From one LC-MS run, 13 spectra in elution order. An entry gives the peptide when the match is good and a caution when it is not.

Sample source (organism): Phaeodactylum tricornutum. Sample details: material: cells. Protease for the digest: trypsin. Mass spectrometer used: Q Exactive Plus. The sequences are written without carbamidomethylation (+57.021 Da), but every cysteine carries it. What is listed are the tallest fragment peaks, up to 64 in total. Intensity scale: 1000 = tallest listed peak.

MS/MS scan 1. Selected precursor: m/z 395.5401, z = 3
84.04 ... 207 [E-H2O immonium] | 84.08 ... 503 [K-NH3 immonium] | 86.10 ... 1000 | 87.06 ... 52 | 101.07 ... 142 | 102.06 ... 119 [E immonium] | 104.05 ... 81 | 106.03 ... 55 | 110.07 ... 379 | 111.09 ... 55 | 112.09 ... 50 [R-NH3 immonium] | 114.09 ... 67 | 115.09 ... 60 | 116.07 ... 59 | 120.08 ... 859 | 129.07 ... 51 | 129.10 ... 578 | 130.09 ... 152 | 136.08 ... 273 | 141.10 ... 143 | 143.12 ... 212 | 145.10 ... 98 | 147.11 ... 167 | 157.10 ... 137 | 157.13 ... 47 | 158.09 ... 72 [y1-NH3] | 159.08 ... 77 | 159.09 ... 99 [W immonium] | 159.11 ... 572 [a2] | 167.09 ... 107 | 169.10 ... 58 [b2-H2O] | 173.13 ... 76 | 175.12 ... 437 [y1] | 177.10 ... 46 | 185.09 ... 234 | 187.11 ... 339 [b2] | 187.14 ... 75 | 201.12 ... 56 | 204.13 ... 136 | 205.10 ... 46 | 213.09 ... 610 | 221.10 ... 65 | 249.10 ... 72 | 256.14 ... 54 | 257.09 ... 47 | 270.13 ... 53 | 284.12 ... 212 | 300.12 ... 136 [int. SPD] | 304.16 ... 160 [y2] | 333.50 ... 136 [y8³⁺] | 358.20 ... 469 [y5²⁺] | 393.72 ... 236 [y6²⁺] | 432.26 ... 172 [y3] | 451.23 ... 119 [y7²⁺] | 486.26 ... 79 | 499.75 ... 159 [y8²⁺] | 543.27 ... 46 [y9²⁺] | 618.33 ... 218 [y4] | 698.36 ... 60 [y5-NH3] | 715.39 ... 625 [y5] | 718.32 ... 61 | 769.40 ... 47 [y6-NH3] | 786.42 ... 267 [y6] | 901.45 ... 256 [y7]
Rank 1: VSPDAPWKER
Confidence: 0.99

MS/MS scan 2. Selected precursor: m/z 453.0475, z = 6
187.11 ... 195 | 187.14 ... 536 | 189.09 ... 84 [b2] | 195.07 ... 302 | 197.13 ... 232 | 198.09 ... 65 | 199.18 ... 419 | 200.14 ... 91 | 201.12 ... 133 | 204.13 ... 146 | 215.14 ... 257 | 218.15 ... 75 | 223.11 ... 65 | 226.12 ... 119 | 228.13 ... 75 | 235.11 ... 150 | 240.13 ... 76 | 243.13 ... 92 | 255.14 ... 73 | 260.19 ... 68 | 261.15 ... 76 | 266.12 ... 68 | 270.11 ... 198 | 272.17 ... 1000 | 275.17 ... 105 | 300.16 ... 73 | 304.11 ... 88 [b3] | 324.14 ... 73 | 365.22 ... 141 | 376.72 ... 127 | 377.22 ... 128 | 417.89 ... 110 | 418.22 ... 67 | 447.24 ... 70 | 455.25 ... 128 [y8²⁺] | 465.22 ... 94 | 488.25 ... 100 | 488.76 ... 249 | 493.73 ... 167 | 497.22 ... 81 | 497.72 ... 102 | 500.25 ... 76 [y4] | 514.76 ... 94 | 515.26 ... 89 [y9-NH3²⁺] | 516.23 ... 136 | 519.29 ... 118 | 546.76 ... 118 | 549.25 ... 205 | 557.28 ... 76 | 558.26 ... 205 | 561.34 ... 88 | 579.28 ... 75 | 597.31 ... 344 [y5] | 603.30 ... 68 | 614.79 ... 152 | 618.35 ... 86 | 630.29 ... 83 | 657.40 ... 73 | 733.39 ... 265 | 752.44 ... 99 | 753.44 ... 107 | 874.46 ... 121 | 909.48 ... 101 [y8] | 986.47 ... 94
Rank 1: TSDFDDVAGHWHVAEHPSKPSHTR
Confidence: 0.60

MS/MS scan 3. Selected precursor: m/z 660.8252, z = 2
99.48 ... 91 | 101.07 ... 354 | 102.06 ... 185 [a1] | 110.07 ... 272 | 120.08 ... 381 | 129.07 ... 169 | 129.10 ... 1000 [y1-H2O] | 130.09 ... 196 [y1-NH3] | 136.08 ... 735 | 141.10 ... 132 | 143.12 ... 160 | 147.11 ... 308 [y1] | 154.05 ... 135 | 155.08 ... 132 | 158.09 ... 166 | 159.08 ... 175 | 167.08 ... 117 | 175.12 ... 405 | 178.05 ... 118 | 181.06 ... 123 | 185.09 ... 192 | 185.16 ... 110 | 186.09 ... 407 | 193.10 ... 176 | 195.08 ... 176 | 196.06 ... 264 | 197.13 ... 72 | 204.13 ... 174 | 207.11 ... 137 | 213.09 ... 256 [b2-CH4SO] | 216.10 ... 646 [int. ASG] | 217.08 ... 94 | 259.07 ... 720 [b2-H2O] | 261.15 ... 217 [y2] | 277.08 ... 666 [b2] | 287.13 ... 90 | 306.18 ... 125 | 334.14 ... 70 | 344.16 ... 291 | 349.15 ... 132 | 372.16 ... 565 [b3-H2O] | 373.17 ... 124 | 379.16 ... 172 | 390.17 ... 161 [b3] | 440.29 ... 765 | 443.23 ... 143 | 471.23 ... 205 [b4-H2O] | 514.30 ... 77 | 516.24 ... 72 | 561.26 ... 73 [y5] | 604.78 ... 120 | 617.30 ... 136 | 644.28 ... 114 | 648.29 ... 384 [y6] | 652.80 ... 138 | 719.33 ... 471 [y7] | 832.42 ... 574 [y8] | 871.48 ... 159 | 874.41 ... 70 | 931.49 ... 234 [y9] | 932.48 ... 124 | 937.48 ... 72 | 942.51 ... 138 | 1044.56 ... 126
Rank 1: EM[Oxidation]IVLASGNENK
Confidence: 0.99

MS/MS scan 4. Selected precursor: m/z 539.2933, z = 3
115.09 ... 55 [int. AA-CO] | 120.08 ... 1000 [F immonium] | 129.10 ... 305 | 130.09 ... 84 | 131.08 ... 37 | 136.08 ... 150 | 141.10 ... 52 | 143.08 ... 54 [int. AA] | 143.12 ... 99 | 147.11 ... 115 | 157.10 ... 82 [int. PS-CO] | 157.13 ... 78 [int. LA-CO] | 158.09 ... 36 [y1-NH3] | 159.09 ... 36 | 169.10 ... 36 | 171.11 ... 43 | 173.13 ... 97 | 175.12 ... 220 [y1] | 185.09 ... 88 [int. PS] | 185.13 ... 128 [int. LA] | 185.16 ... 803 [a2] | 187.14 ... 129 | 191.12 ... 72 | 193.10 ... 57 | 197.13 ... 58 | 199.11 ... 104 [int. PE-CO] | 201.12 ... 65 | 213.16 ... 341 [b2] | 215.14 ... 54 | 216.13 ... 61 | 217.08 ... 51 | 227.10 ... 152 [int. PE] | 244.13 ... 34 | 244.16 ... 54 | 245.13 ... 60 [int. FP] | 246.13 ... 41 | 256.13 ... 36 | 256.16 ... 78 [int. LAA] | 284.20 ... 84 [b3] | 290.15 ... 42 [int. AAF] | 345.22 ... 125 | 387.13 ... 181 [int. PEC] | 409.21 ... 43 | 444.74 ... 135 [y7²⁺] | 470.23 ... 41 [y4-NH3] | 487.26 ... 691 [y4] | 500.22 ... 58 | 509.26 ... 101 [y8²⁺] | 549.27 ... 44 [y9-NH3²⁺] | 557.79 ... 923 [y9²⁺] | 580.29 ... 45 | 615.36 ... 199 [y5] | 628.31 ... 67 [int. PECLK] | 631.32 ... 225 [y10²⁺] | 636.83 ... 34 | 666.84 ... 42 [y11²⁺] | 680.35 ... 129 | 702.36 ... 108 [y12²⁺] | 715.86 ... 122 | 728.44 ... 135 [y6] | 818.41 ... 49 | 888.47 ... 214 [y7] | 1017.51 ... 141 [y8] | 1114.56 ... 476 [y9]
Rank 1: VLAAFPECLKPSQR
Confidence: 0.99

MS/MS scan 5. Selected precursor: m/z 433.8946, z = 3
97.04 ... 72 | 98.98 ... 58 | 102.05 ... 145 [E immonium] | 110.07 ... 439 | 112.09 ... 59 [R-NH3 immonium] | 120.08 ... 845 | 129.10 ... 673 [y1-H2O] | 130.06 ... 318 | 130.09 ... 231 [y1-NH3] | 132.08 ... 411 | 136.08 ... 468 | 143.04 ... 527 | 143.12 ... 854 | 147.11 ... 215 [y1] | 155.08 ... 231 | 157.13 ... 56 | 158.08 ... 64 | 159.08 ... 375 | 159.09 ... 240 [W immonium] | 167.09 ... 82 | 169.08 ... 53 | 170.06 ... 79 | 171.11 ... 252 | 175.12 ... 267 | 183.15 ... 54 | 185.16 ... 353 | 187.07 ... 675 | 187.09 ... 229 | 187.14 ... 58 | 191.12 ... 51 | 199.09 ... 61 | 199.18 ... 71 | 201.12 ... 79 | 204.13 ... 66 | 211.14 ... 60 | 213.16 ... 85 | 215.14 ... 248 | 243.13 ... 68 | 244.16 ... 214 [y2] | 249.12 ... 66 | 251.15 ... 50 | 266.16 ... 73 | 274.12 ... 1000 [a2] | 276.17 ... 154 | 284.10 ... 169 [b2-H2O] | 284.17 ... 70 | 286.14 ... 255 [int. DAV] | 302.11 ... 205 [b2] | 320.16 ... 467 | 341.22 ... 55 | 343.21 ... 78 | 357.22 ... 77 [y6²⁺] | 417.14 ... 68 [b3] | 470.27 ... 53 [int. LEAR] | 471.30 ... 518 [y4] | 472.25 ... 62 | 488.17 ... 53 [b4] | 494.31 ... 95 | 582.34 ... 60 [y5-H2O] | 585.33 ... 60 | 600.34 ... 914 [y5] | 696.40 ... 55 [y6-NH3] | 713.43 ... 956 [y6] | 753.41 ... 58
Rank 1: DWDAVLEARPK
Confidence: 0.99

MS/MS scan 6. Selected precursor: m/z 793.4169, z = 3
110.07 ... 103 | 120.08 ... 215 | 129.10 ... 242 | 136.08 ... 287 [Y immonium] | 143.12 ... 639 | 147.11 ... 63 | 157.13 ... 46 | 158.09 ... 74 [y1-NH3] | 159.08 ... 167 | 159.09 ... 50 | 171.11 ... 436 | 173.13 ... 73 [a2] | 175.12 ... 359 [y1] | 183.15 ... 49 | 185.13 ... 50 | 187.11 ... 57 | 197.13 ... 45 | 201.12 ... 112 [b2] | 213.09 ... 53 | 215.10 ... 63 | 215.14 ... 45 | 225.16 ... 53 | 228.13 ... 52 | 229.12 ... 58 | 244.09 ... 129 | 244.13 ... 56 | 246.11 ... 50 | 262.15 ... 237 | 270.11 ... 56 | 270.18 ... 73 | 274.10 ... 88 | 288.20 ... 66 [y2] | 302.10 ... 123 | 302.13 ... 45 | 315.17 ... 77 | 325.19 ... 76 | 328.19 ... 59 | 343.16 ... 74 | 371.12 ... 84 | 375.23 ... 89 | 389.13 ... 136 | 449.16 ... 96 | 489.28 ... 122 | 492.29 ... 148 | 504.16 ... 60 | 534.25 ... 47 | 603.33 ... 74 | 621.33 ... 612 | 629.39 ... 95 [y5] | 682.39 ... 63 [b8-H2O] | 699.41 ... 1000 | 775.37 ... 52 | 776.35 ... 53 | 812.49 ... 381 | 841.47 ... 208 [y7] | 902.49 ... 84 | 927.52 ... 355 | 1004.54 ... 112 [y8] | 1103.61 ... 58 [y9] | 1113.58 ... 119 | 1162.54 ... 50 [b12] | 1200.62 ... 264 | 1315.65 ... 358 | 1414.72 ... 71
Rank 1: VTSGIGGKDM[Oxidation]AEIVYPDIVELR
Confidence: 0.90

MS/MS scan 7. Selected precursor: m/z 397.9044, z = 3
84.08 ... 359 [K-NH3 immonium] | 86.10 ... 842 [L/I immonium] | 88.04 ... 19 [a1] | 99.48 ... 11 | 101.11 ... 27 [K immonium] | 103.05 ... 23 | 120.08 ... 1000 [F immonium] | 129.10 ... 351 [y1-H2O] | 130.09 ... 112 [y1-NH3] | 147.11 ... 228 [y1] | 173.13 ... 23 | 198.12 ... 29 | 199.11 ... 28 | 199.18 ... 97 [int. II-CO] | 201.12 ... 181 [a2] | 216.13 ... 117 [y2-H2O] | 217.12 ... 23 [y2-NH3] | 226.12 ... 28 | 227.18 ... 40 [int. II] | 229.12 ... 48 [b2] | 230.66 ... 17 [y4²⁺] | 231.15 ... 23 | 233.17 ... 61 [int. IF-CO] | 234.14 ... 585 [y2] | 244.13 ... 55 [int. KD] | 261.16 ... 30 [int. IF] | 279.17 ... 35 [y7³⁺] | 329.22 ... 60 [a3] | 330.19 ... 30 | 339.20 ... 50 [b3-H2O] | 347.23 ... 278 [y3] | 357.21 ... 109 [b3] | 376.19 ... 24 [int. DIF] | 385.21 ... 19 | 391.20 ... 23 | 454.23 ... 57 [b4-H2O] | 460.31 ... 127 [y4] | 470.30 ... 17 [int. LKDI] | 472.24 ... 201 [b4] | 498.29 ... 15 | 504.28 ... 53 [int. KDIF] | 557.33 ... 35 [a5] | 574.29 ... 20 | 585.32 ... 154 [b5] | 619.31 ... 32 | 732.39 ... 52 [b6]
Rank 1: DLKDIFIISK
Confidence: 0.99

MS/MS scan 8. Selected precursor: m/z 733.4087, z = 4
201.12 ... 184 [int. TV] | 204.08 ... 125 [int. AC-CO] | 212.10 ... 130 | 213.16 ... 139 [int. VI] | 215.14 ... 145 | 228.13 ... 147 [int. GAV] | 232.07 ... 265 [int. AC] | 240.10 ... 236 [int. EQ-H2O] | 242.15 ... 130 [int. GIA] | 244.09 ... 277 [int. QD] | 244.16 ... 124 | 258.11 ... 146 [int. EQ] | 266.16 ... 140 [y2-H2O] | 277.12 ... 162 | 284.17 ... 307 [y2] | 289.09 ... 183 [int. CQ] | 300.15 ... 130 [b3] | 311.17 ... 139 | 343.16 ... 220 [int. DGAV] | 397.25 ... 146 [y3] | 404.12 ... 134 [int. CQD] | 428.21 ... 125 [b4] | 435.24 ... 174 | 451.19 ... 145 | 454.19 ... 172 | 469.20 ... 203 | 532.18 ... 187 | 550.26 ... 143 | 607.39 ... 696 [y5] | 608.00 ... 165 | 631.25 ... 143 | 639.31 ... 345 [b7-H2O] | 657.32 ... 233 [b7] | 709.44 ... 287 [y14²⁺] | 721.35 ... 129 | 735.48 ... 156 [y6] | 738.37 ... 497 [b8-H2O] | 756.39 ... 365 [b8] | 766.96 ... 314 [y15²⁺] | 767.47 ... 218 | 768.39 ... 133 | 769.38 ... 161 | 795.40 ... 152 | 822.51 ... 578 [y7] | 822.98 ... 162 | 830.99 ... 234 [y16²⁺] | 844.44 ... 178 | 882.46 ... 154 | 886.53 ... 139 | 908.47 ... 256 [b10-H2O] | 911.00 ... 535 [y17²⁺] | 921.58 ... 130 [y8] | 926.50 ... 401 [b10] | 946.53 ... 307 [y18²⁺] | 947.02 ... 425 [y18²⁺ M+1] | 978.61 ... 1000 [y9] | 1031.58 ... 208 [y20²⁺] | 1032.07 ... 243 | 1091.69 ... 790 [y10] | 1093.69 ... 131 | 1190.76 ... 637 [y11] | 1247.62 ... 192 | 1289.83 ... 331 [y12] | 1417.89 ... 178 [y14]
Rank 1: AVEQAGTVIGIACQDGAVVLGVSKPILHK
Confidence: 0.99

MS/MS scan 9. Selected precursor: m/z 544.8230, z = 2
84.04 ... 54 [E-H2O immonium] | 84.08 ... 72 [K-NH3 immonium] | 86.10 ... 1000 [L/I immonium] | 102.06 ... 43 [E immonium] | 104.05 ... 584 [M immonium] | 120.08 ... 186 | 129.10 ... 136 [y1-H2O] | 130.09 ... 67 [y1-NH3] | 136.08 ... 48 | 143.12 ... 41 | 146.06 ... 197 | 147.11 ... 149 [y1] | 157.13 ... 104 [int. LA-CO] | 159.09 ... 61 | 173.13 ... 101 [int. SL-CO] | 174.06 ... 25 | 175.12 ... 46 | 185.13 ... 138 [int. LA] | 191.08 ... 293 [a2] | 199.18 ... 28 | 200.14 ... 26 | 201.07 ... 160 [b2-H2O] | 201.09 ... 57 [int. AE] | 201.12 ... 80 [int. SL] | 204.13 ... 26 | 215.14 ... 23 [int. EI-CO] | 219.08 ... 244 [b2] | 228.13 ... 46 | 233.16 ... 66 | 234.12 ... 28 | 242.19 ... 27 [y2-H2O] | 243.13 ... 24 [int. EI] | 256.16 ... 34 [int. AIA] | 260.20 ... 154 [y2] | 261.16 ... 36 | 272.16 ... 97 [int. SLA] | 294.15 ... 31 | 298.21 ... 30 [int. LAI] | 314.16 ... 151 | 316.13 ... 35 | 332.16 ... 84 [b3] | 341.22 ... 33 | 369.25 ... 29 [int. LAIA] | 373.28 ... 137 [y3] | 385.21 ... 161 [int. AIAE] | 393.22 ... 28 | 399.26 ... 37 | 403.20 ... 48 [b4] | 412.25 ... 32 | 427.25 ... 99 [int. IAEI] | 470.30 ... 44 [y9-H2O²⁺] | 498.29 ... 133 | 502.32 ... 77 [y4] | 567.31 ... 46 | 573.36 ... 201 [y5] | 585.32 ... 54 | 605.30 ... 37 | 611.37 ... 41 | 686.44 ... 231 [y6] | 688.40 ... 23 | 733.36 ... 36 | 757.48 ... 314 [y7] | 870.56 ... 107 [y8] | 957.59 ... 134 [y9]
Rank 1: MSLAIAEILK
Confidence: 0.99

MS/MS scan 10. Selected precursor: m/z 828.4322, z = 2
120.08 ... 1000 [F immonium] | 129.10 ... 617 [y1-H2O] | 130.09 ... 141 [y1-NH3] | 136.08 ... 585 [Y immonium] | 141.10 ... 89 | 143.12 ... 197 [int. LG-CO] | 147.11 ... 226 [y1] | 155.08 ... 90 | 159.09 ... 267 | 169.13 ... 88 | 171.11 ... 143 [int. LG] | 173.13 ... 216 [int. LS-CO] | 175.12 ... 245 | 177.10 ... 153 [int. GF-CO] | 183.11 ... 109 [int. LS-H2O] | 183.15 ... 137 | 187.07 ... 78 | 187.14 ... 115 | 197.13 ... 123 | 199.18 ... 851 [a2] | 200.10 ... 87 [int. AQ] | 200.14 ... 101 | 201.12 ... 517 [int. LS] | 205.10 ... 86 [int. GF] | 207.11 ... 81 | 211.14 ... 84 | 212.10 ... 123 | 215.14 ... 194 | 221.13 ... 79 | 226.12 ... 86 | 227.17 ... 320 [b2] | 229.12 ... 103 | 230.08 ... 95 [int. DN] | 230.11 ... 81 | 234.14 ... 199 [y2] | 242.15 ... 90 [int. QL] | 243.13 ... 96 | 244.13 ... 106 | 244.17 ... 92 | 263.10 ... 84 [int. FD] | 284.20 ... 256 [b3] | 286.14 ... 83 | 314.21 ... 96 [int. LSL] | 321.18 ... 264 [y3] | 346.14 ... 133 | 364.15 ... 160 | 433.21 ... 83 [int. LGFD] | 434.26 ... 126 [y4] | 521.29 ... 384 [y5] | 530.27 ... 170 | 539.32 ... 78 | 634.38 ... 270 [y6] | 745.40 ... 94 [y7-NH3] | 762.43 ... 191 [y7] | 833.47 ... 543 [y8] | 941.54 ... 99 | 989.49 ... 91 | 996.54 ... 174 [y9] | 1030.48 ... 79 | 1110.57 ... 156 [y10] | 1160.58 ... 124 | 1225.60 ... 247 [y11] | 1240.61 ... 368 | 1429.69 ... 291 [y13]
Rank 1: LLGFDNYAQLSLSSK
Confidence: 0.99

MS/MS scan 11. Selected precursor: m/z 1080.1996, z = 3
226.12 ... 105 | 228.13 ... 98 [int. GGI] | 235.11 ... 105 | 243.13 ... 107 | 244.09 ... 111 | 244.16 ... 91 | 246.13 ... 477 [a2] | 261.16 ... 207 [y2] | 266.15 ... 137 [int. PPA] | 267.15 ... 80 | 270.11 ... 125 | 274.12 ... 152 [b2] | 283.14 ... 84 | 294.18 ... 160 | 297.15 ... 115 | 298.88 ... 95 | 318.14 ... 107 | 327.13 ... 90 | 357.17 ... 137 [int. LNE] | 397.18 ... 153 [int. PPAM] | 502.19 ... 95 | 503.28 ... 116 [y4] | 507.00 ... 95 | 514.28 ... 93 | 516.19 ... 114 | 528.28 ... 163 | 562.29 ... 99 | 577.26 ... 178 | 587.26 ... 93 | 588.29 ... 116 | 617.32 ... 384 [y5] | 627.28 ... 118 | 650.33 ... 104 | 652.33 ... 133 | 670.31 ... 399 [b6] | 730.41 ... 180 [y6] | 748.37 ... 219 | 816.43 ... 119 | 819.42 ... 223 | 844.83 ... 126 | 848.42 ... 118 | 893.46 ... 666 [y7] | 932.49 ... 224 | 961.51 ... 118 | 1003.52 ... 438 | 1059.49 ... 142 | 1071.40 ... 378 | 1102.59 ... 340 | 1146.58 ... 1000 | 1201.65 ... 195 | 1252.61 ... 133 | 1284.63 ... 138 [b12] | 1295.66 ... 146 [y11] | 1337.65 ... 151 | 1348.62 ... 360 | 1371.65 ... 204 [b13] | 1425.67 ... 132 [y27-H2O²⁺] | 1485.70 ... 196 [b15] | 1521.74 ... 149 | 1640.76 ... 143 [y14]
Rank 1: CLPPAMPGVTFLSGGISEEDSSIYLNEINK
Confidence: 0.90
Likely also present: ASFAPM[Oxidation]EQGNGVFLSPDGSMVVAIASNCLVR/3 at m/z 1080.86, with y6 748.37, y8 932.49, y9 1003.52, y10 1102.59

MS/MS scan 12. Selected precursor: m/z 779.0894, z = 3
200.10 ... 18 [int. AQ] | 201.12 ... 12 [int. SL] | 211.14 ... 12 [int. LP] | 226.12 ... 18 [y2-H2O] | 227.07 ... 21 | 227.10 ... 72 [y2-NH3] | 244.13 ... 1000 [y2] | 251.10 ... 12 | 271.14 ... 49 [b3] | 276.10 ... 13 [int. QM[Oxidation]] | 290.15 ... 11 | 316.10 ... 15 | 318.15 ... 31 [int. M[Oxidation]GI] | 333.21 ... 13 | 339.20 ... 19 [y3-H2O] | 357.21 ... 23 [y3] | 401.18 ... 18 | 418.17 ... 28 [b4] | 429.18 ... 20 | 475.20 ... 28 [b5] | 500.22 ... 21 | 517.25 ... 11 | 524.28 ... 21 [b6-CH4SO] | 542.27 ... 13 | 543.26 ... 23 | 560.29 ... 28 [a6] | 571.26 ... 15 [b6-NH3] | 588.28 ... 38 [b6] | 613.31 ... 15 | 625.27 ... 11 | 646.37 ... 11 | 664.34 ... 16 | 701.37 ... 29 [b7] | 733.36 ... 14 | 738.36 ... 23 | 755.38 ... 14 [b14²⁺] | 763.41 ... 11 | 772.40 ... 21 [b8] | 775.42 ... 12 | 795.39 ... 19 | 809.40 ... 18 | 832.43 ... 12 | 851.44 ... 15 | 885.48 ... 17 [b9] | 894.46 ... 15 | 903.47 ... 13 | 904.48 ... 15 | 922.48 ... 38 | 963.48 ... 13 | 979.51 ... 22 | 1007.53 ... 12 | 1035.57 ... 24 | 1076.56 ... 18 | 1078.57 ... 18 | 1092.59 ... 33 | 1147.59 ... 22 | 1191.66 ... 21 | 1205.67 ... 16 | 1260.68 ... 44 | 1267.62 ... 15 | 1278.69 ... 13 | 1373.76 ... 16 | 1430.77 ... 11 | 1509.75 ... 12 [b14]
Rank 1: AAQM[Oxidation]GILALMVHEQLGVSLLPQ
Confidence: 0.90

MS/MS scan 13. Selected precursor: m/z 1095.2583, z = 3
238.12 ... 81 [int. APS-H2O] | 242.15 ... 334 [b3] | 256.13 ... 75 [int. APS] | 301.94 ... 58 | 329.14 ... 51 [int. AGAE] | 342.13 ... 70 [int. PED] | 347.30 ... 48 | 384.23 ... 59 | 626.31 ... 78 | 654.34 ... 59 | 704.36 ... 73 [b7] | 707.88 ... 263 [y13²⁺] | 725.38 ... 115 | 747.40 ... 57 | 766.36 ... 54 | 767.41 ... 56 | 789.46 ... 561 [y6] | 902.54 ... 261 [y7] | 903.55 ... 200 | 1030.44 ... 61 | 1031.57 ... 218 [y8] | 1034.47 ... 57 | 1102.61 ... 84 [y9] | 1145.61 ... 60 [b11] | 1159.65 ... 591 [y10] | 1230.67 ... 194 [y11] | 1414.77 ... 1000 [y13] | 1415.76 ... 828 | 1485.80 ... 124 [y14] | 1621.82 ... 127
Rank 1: GLAISDFLSQLKPEDLAAPSAGAELPYQLLR
Confidence: 0.90